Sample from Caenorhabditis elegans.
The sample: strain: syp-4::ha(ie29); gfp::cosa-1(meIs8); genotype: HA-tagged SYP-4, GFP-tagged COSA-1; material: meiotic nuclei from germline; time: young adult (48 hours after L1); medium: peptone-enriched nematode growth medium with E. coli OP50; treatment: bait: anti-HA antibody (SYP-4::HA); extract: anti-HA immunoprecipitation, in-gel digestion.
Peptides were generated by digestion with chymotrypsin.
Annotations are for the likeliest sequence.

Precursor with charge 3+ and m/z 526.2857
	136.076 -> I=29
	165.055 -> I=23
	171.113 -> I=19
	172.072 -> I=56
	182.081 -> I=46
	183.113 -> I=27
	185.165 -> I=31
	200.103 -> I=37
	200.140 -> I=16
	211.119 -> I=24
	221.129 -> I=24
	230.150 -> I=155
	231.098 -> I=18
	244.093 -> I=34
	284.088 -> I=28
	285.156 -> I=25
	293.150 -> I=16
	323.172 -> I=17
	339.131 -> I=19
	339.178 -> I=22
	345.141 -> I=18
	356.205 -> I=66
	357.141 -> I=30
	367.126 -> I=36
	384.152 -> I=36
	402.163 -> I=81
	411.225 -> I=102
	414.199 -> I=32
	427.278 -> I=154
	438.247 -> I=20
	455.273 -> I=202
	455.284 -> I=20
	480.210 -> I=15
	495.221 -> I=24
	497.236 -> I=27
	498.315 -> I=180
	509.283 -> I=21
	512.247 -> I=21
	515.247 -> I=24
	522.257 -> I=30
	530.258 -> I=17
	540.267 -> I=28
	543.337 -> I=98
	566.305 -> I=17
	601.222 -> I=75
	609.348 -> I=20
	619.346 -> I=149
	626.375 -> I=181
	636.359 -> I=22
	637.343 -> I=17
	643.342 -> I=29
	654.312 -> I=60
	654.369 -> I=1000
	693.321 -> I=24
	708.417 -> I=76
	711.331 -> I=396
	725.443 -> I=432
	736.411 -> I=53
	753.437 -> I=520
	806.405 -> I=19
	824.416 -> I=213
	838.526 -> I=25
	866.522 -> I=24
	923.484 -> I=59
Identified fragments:
m/z 182.08: y1
m/z 411.23: y3
m/z 540.27: y4
m/z 654.31: y5
m/z 711.33: y6
m/z 824.42: y7
m/z 923.48: y8
m/z 356.21: b3
m/z 455.27: b4
m/z 654.37: b6
m/z 753.44: b7
m/z 866.52: b8
m/z 293.15: y2-17
m/z 522.26: y4-18
m/z 693.32: y6-18
m/z 806.41: y7-18
m/z 211.12: b2-17
m/z 339.18: b3-17
m/z 438.25: b4-17
m/z 509.28: b5-17
m/z 636.36: b6-18
m/z 637.34: b6-17
m/z 736.41: b7-17
m/z 427.28: a4
m/z 626.38: a6
m/z 725.44: a7
m/z 838.53: a8
m/z 171.11: int(VA)
m/z 172.07: int(GN)
m/z 200.10: int(AQ)
m/z 230.15: int(TK)
m/z 231.10: int(ET)
m/z 244.09: int(NE)
m/z 285.16: int(IGN)
m/z 345.14: int(NET)
m/z 402.16: int(GNET)
m/z 414.20: int(IGNE)
m/z 136.08: Y immonium
Sequences that fit:
- ARQVAQVIGNETKY, very strong
Formula: C68H113N21O22; Error: -1.0 ppm; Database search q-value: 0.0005